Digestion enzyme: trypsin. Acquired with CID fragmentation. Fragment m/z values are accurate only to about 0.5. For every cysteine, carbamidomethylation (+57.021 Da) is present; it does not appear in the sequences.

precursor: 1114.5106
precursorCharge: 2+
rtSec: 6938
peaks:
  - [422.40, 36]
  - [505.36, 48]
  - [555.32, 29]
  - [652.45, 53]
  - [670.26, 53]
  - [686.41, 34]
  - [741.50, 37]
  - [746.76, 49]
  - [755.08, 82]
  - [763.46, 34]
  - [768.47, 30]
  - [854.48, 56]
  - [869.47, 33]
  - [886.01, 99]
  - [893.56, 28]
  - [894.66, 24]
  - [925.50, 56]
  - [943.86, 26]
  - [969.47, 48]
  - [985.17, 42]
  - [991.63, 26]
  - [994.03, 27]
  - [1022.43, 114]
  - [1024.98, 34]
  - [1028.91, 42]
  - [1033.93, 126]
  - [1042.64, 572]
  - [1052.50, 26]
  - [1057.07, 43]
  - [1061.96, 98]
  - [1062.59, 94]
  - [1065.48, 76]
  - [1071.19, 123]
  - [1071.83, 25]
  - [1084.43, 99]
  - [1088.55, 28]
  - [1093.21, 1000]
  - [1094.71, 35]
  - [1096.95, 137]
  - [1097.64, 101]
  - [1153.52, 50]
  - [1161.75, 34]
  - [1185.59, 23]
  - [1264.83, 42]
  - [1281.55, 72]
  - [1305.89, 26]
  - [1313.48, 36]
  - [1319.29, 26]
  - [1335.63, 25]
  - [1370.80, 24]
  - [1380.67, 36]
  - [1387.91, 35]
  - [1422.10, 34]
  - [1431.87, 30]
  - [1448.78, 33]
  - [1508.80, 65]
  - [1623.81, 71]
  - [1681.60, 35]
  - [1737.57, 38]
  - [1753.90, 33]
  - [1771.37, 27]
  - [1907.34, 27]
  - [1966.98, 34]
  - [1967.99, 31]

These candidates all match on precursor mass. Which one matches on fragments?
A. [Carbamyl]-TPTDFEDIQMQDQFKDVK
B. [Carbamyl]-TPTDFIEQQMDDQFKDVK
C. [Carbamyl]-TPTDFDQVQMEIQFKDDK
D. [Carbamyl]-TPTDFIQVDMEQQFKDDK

C, [Carbamyl]-TPTDFDQVQMEIQFKDDK. b and y ions with a match: 6 for A, 6 for B, 17 for C and 9 for D.

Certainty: fairly confident
Fragment matches:
1042.64 y17++
1033.93 y17-H2O++ or y17-NH3++
1022.43 y8
886.01 y14++
755.08 y12++
1281.55 y10
1623.81 y13
1508.80 y12
652.45 y5
1153.52 y9
505.36 y4
1380.67 y11
1966.98 b16
763.46 y6-NH3
1753.90 y14-NH3
1448.78 b12
1967.99 b16 13C
893.56 y7
994.03 y16++
1335.63 b11